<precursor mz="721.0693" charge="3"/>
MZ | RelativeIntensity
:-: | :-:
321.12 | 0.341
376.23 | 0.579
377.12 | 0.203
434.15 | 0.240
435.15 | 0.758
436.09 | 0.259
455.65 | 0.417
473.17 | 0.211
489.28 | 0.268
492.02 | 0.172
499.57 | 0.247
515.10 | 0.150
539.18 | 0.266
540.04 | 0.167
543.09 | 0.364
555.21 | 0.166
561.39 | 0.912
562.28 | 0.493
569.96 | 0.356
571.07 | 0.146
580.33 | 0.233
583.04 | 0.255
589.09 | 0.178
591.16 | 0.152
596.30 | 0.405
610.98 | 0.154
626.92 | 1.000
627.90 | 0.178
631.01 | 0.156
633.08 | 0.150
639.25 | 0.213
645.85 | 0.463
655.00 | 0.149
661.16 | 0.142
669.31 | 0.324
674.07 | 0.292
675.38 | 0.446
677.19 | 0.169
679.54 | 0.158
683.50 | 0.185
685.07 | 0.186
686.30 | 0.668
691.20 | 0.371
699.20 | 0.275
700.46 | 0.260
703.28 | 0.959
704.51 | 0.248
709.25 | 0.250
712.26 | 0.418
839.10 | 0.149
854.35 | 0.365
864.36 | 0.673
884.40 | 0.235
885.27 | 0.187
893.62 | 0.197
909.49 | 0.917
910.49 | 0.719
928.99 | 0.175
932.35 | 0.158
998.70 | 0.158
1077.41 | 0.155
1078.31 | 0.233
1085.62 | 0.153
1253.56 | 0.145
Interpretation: (+229.16)-FPSLPILSPALM(+15.99)DVPYR
How sure: 0.99
Modifications: a TMT 6/10/11-plex tag on the N-terminus and oxidation on M12 | Intensity explained: 29% | Backbone bonds with an ion: 7 of 16 | Neutral mass: 2160.186 Da | Residues whose order the peaks leave open: F1-S3, L4-I6, P9-A10, M12-V14, P15-R17
Fragment annotation:
  626.92 b10(2+)
  909.49 y7
  561.39 b3
  435.15 y3
  864.36 b14(2+)
  543.09 b8(2+)
  539.18 y9(2+)
  436.09 y3 13C
  583.04 y10(2+)
  639.25 y11(2+)
  683.50 b11(2+)
  1077.41 y9

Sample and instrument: Organism: Homo sapiens. The sample: material: cells (streptavidin-enriched proximity-labeled proteins); genotype: doxycycline-inducible AT1R-APEX overexpression; extract: biotin-streptavidin enrichment; method: TMT multiplexed labeling, Orbitrap. Digestion was done with trypsin. Ions fragmented via CID. Fragment masses are of low resolution, good to about 0.5 m/z.